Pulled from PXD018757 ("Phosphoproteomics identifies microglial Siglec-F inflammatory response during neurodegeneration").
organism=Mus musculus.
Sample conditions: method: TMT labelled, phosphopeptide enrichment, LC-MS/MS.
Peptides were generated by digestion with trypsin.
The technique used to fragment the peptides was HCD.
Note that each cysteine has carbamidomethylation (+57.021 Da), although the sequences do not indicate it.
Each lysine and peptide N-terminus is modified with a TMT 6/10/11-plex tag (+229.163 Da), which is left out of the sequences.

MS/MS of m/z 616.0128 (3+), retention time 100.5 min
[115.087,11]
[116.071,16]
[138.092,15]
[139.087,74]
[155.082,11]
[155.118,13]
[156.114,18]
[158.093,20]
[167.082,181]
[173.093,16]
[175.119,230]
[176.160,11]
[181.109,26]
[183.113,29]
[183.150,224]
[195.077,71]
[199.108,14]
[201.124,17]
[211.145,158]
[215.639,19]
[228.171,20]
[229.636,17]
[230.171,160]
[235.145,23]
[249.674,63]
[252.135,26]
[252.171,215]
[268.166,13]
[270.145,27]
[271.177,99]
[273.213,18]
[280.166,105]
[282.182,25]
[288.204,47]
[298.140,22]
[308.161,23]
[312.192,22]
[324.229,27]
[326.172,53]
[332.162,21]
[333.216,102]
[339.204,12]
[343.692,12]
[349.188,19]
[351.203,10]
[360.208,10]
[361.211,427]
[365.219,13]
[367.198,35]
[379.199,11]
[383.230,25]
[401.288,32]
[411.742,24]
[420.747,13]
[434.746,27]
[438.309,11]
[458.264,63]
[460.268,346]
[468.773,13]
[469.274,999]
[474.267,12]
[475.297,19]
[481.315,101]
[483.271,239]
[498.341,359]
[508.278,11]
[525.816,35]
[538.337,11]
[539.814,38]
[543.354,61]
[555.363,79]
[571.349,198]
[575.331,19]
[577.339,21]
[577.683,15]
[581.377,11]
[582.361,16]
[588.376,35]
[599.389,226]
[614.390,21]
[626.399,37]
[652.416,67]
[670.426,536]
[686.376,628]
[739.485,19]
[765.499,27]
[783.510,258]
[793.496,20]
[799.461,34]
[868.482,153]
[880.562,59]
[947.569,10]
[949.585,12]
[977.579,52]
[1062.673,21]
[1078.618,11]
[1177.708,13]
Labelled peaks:
155.082,internal-AT-H2O
158.093,y1-NH3
173.093,internal-AT
175.119,y1
183.150,internal-PL-CO
199.108,internal-TP
211.145,internal-PL
230.171,intact tag
249.674,y4²⁺
252.135,internal-ATP-H2O
270.145,internal-ATP
271.177,y2-NH3
282.182,internal-PLA
288.204,y2
312.192,internal-TPI
324.229,internal-PII
326.172,internal-PLD
333.216,a1
361.211,b1
383.230,internal-PLAT
401.288,y3
458.264,b2
475.297,y9-H3PO4²⁺
481.315,y4-NH3
498.341,y4
543.354,a3
571.349,b3
581.377,y5-H2O
582.361,y5-NH3
599.389,y5
652.416,y6-H2O
670.426,y6
686.376,b4
765.499,y7-H2O
783.510,y7
799.461,b5
868.482,b6-H3PO4
880.562,y8
949.585,y9-H3PO4
1062.673,y10-H3PO4
1078.618,b8-H3PO4
Likeliest peptide: MPLDLS(+79.97)PLATPIIR (0.99)
Formula: C78[13C]4H142N18[15N]O24PS; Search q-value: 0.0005; Precursor neutral mass: 1845.017 Da; Residues whose order the peaks leave open: none